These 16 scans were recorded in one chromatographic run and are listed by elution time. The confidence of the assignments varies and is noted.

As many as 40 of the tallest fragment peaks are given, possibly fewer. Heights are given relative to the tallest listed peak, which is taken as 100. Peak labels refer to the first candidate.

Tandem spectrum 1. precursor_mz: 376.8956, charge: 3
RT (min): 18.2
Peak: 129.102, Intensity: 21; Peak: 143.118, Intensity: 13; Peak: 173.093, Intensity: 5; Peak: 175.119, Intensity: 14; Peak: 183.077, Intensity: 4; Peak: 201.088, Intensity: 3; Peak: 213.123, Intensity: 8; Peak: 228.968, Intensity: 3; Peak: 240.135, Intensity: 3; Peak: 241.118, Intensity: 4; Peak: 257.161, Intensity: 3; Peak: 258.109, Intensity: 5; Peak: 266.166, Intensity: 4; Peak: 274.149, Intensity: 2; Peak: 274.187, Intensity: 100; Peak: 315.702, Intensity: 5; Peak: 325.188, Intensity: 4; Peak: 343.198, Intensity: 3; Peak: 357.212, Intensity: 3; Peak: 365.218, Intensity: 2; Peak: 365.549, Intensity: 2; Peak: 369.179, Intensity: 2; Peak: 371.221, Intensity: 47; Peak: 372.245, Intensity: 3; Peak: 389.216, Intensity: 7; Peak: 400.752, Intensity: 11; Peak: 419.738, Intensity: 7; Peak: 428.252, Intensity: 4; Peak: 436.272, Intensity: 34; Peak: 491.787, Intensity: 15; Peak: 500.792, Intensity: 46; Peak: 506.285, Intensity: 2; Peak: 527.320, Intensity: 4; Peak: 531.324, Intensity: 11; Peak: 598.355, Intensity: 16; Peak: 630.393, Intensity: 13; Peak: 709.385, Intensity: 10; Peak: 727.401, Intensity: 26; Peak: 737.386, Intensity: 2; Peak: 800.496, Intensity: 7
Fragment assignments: 175.119 is y1+ | 257.161 is y4-H2O++ | 266.166 is y4++ | 315.702 is y5++ | 357.212 is internal-VKE | 371.221 is p-NH3+++ | 491.787 is y8-H2O++ | 500.792 is y8++ | 531.324 is y4+ | 598.355 is b5+ | 630.393 is y5+
Ranking:
* KLQEVVKER - 55%

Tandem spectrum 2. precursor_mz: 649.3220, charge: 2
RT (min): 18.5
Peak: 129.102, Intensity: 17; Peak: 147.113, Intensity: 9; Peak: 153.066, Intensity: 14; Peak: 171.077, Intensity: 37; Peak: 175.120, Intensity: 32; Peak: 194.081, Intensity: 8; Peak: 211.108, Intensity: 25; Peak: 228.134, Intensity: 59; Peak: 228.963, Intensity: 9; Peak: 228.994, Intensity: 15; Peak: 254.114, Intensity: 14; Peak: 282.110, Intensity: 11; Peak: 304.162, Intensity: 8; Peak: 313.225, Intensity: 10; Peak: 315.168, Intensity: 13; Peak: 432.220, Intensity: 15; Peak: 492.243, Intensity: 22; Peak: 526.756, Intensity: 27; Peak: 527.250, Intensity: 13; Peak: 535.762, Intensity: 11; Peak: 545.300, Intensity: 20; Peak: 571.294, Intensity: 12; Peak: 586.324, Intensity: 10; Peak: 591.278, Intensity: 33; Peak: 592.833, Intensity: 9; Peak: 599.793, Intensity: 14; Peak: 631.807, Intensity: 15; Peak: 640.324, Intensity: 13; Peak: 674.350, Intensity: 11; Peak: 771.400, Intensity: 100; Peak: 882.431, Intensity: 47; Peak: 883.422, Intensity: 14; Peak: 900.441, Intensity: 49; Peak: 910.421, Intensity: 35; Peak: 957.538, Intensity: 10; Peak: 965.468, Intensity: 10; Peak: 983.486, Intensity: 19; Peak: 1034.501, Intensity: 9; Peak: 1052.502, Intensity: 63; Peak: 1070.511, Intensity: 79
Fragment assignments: -
Ranking: no confident match

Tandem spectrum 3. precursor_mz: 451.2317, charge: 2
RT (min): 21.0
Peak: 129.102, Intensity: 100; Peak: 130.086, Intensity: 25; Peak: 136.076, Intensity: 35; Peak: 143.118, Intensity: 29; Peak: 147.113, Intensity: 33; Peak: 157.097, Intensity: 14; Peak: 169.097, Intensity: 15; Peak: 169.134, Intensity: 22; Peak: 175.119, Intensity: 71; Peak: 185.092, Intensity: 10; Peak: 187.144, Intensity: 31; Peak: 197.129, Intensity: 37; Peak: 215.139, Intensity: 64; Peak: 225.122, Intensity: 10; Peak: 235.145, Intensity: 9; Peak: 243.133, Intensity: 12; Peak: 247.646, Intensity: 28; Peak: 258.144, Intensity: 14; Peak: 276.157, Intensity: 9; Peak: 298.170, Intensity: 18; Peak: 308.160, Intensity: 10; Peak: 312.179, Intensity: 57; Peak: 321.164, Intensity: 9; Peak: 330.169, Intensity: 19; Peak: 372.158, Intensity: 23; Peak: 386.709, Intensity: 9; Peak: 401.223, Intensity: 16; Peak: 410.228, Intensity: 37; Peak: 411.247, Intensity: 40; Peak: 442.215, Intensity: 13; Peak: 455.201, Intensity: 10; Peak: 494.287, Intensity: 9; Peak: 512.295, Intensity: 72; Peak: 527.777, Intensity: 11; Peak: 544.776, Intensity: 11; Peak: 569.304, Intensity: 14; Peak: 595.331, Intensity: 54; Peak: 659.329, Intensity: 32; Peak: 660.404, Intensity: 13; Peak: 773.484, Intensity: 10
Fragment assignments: 175.119 is y1+ | 215.139 is a2+ | 225.122 is b2-H2O+ | 243.133 is b2+ | 247.646 is y4-H2O++ | 298.170 is y5-CH4SO++ | 312.179 is y2+ | 321.164 is y5-H2O++ | 330.169 is y5++ | 372.158 is b3-H2O+ | 386.709 is y6++ | 411.247 is y3+ | 494.287 is y4-H2O+ | 512.295 is y4+ | 595.331 is y5-CH4SO+ | 659.329 is y5+
Ranking:
* ELM[+15.9949]TVHR - 98%
Modifications: oxidation on M3 | Share of listed intensity explained: 50%

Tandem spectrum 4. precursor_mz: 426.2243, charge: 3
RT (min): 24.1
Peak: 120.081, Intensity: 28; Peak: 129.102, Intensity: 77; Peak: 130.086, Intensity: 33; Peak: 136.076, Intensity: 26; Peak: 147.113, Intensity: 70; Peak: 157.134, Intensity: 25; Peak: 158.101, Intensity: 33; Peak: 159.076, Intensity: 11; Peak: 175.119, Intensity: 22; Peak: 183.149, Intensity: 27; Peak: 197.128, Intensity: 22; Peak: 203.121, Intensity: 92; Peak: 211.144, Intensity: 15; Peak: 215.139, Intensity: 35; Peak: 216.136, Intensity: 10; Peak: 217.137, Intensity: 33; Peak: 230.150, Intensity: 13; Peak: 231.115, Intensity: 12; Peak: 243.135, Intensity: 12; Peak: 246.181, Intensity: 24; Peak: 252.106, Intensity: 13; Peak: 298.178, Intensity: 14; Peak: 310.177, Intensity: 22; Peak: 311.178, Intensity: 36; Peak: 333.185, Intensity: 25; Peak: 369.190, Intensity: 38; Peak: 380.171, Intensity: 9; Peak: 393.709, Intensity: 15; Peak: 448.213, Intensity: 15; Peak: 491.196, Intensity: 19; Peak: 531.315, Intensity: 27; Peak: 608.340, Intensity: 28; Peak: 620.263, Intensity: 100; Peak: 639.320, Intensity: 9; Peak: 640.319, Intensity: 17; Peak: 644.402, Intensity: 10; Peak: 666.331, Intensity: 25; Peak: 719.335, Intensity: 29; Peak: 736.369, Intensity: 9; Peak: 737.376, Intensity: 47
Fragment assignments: -
Ranking: no peptide assigned

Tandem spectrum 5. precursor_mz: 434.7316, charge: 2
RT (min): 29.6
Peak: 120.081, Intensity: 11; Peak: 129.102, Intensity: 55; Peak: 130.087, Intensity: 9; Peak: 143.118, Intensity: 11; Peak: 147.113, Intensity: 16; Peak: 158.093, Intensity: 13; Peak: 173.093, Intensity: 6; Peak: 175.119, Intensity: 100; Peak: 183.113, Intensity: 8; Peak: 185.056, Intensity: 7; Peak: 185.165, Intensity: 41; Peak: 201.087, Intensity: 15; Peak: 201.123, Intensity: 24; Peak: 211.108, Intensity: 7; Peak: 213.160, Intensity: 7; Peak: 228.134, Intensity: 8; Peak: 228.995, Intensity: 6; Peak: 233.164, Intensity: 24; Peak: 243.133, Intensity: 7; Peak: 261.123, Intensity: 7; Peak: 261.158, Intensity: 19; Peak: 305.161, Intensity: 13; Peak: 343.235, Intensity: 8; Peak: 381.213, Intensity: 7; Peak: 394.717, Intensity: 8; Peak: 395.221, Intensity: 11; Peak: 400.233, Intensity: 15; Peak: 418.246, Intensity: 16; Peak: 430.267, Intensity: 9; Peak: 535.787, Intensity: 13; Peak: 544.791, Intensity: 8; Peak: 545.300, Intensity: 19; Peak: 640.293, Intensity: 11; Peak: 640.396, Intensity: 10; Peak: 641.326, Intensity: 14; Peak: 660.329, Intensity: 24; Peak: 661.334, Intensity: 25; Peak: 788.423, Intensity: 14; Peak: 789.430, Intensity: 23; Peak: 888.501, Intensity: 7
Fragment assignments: -
Ranking: no peptide assigned

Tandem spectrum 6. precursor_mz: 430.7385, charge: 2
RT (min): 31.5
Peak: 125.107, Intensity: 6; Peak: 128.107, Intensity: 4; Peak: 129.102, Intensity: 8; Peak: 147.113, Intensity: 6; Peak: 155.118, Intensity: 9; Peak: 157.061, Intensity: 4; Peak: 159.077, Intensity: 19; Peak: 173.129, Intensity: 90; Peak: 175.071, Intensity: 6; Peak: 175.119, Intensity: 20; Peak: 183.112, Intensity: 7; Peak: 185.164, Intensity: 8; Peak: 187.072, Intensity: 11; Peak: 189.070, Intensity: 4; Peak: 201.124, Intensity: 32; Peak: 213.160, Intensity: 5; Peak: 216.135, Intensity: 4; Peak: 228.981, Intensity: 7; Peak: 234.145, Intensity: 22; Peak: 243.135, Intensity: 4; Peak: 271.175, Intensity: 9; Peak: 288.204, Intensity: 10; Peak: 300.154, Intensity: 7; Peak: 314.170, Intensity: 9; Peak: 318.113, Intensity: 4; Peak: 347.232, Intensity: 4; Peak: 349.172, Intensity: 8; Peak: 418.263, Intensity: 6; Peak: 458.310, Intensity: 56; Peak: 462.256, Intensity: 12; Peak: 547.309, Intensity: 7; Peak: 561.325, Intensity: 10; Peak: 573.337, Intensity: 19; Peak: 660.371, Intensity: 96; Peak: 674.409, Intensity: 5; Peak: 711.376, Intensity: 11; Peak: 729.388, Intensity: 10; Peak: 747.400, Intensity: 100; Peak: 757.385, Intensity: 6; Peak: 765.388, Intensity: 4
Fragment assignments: 129.102 is y1-H2O+ | 147.113 is y1+ | 159.077 is a2+ | 187.072 is b2+ | 216.135 is y2-H2O+ | 234.145 is y2+ | 300.154 is b3+ | 349.172 is y3+ | 462.256 is y4+ | 561.325 is y5+ | 674.409 is y6+
Ranking:
* DAIVIDSK - 95%
Modifications: none | Share of listed intensity explained: 16%

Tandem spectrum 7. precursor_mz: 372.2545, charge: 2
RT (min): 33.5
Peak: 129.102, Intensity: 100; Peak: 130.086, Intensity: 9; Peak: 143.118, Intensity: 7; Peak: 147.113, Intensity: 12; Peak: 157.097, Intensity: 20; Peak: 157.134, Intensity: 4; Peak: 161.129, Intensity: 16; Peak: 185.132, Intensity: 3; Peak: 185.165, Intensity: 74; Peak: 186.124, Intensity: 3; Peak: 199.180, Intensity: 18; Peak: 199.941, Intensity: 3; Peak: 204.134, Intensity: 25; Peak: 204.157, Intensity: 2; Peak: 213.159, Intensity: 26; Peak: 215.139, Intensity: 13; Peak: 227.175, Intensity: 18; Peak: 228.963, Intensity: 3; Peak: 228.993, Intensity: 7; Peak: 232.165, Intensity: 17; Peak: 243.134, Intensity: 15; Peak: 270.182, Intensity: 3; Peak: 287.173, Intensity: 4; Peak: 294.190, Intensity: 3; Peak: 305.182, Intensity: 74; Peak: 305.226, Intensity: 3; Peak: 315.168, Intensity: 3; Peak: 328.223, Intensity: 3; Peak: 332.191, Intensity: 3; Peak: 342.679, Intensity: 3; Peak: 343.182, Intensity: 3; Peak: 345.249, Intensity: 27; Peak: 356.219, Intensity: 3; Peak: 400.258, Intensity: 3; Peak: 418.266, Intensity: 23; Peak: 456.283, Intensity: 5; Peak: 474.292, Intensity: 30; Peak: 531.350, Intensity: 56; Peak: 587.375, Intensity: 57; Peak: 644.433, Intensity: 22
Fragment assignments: 129.102 is y1-H2O+ | 130.086 is y1-NH3+ | 147.113 is y1+ | 185.165 is a2+ | 186.124 is y2-H2O+ | 199.180 is internal-II-CO | 204.134 is y2+ | 213.159 is b2+ | 215.139 is internal-IT | 227.175 is internal-II | 287.173 is y3-H2O+ | 305.182 is y3+ | 328.223 is internal-IIT | 400.258 is y4-H2O+ | 418.266 is y4+ | 531.350 is y5+ | 644.433 is y6+
Ranking:
* VIIITGK - 80%
* VLLITGK - 20%
The I/L forms fit the peaks equally well.

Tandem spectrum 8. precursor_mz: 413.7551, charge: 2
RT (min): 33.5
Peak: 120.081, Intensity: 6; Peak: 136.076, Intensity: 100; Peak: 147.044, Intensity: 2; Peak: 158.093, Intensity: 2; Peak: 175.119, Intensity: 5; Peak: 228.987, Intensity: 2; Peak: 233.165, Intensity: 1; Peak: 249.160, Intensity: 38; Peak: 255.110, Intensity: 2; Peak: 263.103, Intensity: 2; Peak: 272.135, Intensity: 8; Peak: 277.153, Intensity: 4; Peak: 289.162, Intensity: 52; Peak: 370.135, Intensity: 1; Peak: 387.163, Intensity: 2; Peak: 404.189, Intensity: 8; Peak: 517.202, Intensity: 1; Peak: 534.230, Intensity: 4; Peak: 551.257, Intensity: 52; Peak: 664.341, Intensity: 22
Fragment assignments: -
Ranking: unidentified

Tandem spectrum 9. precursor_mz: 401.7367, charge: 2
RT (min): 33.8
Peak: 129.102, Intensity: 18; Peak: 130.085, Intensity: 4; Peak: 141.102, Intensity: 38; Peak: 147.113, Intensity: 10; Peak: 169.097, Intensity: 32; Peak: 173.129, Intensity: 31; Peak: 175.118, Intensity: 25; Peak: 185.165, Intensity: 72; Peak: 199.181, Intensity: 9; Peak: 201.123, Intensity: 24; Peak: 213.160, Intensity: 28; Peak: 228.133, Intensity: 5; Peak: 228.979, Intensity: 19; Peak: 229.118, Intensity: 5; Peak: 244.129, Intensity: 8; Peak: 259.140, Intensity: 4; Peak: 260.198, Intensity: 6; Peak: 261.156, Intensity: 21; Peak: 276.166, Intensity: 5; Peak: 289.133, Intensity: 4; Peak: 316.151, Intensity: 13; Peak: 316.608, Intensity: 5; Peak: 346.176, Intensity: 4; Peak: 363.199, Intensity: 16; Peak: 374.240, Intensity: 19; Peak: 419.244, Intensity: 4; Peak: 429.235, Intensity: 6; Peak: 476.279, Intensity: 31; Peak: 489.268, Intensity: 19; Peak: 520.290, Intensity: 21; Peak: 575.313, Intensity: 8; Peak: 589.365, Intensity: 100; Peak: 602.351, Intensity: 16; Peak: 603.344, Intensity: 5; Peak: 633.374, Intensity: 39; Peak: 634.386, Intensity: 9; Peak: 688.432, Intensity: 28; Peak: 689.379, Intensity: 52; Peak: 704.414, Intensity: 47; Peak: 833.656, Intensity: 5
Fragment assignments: 129.102 is y1-H2O+ | 130.085 is y1-NH3+ | 147.113 is y1+ | 173.129 is a2+ | 201.123 is b2+ | 260.198 is y2+ | 316.151 is b3+ | 374.240 is y3+ | 429.235 is b4+ | 602.351 is y5+ | 689.379 is y6+
Ranking:
* LSDLNLK - 90%
Modifications: none | Share of listed intensity explained: 24%

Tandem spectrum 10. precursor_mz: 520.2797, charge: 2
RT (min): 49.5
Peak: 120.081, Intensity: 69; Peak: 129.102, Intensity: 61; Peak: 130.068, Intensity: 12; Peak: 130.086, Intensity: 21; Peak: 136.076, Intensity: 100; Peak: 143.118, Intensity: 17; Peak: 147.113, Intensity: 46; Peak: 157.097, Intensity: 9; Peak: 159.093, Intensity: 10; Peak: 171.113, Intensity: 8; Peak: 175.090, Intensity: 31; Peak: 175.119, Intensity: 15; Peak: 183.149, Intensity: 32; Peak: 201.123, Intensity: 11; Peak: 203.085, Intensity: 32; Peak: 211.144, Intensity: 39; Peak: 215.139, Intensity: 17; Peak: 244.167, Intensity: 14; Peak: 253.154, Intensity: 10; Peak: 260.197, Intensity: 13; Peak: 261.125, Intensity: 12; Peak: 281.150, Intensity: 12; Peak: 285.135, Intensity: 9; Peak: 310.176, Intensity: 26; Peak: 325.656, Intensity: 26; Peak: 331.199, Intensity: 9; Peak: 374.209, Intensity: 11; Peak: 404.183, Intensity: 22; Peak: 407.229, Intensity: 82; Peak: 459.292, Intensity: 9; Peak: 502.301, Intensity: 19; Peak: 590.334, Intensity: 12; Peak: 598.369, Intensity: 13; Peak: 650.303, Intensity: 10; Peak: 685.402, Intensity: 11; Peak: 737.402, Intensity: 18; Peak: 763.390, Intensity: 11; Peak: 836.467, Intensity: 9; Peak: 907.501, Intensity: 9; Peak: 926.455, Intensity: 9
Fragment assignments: -
Ranking: no confident match
A peptide near this m/z would explain some peaks: MAVFMAGAIK/2 at m/z 519.78, with 147.113 is y1+ | 203.085 is b2+ | 260.197 is y2+ | 459.292 is y5+ | 590.334 is y6+ | 737.402 is y7+ | 836.467 is y8+ | 907.501 is y9+

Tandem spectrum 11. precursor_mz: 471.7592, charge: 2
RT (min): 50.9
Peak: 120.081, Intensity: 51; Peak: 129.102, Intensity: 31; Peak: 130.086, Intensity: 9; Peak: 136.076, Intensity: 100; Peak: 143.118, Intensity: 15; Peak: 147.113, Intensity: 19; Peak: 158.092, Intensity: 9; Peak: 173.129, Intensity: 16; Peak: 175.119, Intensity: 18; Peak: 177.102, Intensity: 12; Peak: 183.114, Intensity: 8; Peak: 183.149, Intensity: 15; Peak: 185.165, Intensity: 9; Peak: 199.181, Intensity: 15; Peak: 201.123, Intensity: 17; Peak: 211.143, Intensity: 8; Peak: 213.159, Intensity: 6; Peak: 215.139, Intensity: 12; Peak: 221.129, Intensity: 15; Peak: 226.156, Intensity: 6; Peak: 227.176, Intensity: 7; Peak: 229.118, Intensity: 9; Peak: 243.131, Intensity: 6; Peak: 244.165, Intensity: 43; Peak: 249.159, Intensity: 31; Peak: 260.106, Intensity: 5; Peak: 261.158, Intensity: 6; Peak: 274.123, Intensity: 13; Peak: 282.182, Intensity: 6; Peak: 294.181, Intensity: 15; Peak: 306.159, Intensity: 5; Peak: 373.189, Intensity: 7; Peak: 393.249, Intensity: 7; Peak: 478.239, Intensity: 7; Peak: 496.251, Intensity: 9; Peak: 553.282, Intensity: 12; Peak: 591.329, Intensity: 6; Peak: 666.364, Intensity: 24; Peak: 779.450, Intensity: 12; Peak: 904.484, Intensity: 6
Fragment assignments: 120.081 is imm F | 129.102 is y1-H2O+ | 130.086 is y1-NH3+ | 136.076 is imm Y | 147.113 is y1+ | 199.181 is internal-LI-CO | 227.176 is internal-LI | 249.159 is a2+ | 260.106 is internal-C[+57.0215]V | 274.123 is internal-IC[+57.0215] | 294.181 is y2+ | 373.189 is internal-IC[+57.0215]V | 393.249 is y3+ | 553.282 is y4+ | 666.364 is y5+ | 779.450 is y6+
Ranking:
* YLIC[+57.0215]VFK - 98%
Modifications: carbamidomethylation on C4 | Share of listed intensity explained: 57%

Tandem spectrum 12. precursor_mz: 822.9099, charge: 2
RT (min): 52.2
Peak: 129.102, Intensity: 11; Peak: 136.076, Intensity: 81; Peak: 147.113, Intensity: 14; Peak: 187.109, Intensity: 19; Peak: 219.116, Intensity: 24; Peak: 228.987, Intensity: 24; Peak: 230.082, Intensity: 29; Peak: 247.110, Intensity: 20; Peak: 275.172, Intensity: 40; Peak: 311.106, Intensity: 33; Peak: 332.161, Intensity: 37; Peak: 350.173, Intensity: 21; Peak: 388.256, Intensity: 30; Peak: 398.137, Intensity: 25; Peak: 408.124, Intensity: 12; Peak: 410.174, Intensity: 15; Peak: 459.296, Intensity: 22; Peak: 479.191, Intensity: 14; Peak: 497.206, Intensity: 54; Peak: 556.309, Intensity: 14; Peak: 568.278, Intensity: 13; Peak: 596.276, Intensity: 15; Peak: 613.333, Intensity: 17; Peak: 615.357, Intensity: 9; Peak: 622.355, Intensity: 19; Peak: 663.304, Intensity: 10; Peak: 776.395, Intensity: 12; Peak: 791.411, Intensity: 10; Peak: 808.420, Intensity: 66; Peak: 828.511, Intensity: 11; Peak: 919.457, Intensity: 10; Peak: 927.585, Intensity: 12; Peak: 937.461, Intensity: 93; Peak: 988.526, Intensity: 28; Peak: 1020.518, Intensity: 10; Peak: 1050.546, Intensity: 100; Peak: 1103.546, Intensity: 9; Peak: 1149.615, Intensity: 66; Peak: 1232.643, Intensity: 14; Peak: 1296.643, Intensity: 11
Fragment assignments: -
Ranking: unknown

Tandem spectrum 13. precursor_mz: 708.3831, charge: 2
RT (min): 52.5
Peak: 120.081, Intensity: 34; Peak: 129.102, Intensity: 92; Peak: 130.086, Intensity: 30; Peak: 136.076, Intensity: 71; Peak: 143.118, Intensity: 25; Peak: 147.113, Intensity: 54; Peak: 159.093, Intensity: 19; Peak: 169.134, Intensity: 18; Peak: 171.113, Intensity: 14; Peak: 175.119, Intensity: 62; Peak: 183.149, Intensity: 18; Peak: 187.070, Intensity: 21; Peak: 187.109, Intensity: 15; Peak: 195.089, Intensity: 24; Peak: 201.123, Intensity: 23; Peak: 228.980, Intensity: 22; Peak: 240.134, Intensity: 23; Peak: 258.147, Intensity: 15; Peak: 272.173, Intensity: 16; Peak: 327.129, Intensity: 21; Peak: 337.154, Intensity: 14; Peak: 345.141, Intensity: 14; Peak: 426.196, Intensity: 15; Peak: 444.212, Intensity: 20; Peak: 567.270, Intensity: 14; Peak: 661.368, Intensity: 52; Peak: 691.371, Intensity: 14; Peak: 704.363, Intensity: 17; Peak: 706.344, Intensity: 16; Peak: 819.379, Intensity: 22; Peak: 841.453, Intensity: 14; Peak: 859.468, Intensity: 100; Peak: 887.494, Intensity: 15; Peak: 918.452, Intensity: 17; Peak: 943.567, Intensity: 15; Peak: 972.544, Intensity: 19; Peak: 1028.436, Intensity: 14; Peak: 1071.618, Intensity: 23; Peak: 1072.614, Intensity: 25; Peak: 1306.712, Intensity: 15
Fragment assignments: 120.081 is imm F | 129.102 is y1-H2O+ | 130.086 is y1-NH3+ | 147.113 is y1+ | 187.070 is b2+ | 201.123 is y2-NH3+ | 258.147 is a3+ | 426.196 is b5-H2O+ | 444.212 is b5+ | 661.368 is y7+ | 841.453 is y9-H2O+ | 859.468 is y9+ | 972.544 is y10+
Ranking:
* EGVSAIPTPFGAAAK - 80%

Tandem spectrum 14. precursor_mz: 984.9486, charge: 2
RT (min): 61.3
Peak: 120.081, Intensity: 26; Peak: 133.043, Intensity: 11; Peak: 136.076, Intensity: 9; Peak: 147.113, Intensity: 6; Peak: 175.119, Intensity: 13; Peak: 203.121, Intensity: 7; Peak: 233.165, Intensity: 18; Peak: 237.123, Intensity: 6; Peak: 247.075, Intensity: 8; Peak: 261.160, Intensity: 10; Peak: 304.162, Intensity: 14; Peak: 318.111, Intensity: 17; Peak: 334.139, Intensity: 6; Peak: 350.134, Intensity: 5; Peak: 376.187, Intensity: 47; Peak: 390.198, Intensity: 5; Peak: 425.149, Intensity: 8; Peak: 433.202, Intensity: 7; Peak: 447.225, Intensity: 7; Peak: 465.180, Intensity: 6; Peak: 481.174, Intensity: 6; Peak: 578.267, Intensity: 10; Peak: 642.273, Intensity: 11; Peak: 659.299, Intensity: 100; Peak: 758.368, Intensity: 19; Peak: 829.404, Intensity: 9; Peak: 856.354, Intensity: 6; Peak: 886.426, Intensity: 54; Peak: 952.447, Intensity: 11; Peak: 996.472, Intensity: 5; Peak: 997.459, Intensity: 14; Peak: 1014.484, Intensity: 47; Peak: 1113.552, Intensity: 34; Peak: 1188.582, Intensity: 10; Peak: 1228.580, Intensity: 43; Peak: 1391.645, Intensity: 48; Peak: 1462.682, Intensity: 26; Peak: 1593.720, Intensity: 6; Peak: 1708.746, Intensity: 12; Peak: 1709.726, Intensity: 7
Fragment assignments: 120.081 is imm F | 136.076 is imm Y | 175.119 is y1+ | 233.165 is a2+ | 261.160 is b2+ | 318.111 is internal-DMA | 376.187 is b3+ | 481.174 is internal-DMAY | 578.267 is b5+ | 1228.580 is y11+ | 1391.645 is y12+ | 1462.682 is y13+ | 1593.720 is y14+ | 1708.746 is y15+
Ranking:
* FLDMAYEVQGAVPEEDR - 75%

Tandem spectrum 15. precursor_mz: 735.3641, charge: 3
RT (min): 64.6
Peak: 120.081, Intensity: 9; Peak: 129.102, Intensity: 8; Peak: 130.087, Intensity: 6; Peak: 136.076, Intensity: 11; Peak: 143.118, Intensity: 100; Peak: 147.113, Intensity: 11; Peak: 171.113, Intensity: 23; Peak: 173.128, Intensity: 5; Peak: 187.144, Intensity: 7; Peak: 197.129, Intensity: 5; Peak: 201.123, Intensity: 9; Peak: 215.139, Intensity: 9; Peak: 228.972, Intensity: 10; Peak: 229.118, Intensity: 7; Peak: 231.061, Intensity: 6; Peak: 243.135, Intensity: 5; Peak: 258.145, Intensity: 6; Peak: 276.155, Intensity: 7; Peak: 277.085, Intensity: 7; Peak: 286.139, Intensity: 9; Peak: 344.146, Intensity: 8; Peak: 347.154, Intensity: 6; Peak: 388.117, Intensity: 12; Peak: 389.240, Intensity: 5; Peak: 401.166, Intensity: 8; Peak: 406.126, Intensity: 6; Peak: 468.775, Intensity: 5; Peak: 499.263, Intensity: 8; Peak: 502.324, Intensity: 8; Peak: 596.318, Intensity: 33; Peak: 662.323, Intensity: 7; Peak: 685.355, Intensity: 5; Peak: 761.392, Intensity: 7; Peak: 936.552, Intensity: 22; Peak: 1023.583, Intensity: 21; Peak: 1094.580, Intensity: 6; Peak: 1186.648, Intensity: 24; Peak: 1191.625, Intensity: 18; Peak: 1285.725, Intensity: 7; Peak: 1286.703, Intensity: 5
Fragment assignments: -
Ranking: unknown

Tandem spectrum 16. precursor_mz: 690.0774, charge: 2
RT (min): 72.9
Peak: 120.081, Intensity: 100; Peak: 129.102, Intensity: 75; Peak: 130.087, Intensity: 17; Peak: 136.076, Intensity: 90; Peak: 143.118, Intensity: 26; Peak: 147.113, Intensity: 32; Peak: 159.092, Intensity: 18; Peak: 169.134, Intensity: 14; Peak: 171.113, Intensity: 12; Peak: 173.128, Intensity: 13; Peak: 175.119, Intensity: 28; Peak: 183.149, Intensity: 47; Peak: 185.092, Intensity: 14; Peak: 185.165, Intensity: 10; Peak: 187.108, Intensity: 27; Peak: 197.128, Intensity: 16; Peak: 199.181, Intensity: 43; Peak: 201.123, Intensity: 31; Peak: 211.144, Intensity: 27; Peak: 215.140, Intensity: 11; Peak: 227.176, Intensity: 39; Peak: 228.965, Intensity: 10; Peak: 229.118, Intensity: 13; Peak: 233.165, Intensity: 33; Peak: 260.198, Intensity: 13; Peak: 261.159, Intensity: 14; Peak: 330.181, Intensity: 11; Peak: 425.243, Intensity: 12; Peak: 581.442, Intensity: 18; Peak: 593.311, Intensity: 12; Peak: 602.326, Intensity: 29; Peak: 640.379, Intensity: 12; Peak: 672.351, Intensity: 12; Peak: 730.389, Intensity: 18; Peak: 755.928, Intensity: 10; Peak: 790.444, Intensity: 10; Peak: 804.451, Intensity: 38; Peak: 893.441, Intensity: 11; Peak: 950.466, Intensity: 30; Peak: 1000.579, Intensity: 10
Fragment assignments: -
Ranking: no peptide assigned

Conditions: Proteins were subjected to digestion with trypsin. Setup: Orbitrap Exploris 480, HCD.